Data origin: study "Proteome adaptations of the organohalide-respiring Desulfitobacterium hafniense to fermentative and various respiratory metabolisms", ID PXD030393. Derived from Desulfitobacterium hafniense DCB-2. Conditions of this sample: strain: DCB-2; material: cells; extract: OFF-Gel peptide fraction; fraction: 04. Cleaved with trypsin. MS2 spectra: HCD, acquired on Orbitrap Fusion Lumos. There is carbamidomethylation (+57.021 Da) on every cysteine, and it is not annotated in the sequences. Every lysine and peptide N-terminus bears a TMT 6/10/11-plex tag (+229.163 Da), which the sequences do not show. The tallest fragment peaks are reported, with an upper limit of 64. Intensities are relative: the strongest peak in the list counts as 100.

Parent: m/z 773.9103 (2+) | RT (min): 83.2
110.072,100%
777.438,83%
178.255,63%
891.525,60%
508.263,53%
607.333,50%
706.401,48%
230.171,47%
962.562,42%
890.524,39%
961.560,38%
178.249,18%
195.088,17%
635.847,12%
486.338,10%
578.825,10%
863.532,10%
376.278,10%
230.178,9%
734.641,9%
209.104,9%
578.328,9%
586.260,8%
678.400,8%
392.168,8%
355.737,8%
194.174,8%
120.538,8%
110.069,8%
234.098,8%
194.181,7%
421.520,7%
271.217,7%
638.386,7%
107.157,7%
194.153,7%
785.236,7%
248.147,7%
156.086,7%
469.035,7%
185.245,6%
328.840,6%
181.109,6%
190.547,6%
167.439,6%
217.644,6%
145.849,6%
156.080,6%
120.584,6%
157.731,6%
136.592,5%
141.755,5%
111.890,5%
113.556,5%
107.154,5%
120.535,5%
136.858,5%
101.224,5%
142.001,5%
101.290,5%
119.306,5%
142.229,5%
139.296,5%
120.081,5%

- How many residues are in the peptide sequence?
  It contains 14 residues.

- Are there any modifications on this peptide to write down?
  No.

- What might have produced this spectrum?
  - YDVVALAHGGGTTG [99%]

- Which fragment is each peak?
    110.072 Imm-H
  777.438 b5
  508.263 b2
  607.333 b3
  706.401 b4
  230.171 cleaved tag
  962.562 b7 isotope
  890.524 b6
  961.560 b7
  195.088 internal HG
  578.825 b9^2 isotope
  209.104 internal AH
  578.328 b9^2
  586.260 y7
  181.109 internal AH-28

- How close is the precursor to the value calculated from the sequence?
  The mass error is +4.5 ppm, as the calculated m/z is 773.9068.

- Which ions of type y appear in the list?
  y7.